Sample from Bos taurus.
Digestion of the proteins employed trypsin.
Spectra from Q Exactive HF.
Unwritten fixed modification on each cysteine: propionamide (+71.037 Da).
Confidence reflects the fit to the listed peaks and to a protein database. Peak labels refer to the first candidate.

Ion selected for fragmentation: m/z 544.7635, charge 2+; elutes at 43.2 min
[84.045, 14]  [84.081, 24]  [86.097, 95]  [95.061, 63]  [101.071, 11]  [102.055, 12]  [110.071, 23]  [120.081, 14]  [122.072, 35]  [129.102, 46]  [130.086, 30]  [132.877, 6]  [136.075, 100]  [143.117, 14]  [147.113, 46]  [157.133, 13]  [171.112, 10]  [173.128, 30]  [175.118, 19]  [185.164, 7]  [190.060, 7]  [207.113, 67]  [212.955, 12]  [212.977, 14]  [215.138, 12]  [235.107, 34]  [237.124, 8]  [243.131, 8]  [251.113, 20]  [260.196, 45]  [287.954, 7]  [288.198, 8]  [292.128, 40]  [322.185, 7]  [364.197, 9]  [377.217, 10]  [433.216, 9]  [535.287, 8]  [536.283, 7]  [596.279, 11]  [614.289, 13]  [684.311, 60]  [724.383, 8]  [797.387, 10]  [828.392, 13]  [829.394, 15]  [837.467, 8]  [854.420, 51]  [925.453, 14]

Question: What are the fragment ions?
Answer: [(175.118, "y1 +R"), (322.185, "y2 +F"), (684.311, "y5 +STC"), (797.387, "y6 +L"), (854.420, "y7 +G"), (925.453, "y8 +A"), (235.107, "b2 +YA"), (292.128, "b3 +G"), (207.113, "a2"), (143.117, "int GL-CO"), (171.112, "int GL"), (86.097, "immonium L/I"), (120.081, "immonium F"), (136.075, "immonium Y")]

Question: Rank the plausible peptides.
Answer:
1. YAGLSTCFR [confident, 99%]

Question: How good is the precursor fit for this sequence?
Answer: By calculation the m/z is 544.7633, which means an error of +0.4 ppm.